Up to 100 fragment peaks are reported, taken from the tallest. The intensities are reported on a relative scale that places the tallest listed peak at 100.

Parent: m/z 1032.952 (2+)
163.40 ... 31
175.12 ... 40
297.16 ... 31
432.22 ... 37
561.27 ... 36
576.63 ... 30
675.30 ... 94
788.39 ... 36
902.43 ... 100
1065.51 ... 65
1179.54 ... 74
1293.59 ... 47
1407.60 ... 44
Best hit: ISNDNNNNNYNLNEQER - 99%
Modified residues: none; Calculated monoisotopic mass: 2063.8893 Da; Intensity explained: 91%; Precursor neutral mass: 2063.889 Da; Stretches of unproven order: I1-N6, Q15-E16
Annotated peaks:
y1 175.12
b3-H2O 297.16
y3 432.22
y4 561.27
y5 675.30
y6 788.39
y7 902.43
y8 1065.51
y9 1179.54
y10 1293.59
y11 1407.60

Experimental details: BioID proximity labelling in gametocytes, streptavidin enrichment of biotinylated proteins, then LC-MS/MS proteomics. Recorded for this sample: organism: Plasmodium falciparum. Digestion was done with trypsin. Fragmentation: HCD.